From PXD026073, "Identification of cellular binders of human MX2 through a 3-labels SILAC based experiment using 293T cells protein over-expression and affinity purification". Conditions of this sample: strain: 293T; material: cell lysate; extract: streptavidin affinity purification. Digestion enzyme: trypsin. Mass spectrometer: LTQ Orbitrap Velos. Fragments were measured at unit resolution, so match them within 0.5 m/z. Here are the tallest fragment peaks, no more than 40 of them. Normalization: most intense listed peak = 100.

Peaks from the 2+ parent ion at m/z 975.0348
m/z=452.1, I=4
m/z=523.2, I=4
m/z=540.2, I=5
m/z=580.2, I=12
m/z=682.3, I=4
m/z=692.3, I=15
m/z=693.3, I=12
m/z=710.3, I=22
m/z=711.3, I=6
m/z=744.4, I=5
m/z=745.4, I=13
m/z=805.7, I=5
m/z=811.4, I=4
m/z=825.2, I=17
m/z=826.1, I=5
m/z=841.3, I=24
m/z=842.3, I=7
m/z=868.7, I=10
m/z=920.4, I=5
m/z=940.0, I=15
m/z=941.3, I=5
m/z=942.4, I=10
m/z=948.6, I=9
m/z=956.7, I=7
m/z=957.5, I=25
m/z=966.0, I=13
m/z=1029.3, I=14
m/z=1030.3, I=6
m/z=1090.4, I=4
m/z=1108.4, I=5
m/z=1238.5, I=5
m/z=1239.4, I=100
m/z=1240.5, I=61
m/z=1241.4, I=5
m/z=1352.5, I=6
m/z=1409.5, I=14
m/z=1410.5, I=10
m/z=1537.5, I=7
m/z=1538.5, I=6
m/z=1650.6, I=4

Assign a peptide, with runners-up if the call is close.
QAVLGAGLPISTPC[+57.0215]TTINK[+8.0142] (confidence 99%)

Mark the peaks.
b5-NH3 = 452.1; b6-NH3 = 523.2; b6 = 540.2; b7-NH3 = 580.2; a8 = 682.3; b8-H2O = 692.3; b8 = 710.3; b8 M+1 = 711.3; y6 = 744.4; y7 = 841.3; y7 M+1 = 842.3; b10 = 920.4; y8 = 942.4; precursor-H2O 2+ = 966.0; y9 = 1029.3; y9 M+1 = 1030.3; b12-H2O = 1090.4; b12 = 1108.4; y11 = 1239.4; y11 M+1 = 1240.5; y12 = 1352.5; y13 = 1409.5; y13 M+1 = 1410.5; y15 = 1537.5; y15 M+1 = 1538.5; y16 = 1650.6

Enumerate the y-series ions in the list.
y6, y7, y8, y9, y11, y12, y13, y15 and y16.